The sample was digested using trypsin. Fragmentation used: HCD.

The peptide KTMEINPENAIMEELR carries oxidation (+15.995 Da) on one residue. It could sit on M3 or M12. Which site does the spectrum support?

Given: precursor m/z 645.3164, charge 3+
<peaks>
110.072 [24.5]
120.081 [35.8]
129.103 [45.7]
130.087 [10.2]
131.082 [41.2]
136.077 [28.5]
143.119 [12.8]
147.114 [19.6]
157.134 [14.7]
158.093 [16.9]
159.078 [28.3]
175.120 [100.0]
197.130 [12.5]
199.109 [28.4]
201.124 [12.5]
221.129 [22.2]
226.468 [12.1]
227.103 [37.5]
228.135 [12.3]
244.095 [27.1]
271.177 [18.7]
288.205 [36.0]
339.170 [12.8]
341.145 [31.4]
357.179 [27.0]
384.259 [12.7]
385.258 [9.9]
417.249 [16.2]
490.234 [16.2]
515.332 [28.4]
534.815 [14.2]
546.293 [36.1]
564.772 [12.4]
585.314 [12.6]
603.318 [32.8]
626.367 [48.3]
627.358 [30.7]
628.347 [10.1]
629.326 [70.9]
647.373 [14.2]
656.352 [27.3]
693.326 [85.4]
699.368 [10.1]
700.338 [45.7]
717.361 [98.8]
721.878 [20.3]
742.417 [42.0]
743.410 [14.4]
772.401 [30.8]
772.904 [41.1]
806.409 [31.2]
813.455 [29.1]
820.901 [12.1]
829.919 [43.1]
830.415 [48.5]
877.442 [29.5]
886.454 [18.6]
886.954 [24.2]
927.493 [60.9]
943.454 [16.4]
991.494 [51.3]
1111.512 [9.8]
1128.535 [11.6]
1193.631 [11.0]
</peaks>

The assignment to M12 agrees with y5 at 693.326, b6 at 717.361 and y8 at 991.494, while the assignment to M3 does not. M12 is the site: KTMEINPENAIM[Oxidation]EELR.

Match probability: 0.99
Peaks accounted for: 158.093 -> y1-NH3, 175.120 -> y1, 271.177 -> y2-NH3, 288.205 -> y2, 339.170 -> internal-EIN-H2O, 341.145 -> internal-NPE, 357.179 -> internal-EIN, 417.249 -> y3, 490.234 -> b4, 546.293 -> y4, 564.772 -> b10++, 585.314 -> b5-H2O, 603.318 -> b5, 629.326 -> y5-CH4SO, 693.326 -> y5, 700.338 -> b6-NH3, 717.361 -> b6, 806.409 -> y6, 877.442 -> y7, 927.493 -> y8-CH4SO, 943.454 -> b8, 991.494 -> y8, 1111.512 -> b10-NH3, 1128.535 -> b10